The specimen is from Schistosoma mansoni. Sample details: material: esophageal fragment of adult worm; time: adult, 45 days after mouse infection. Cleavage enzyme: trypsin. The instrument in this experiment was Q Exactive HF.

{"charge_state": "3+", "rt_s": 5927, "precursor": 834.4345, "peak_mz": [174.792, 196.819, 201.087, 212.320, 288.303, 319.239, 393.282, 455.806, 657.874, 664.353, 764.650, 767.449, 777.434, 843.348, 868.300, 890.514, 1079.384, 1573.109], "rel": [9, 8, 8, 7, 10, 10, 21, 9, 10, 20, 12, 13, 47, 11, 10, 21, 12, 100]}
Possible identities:
- AEISDVANAVLDGADGLILTVETSK (0.60)
Precursor neutral mass: 2500.282 Da
Matched peaks: 664.353 -> y6, 777.434 -> y7, 890.514 -> y8, 201.087 -> b2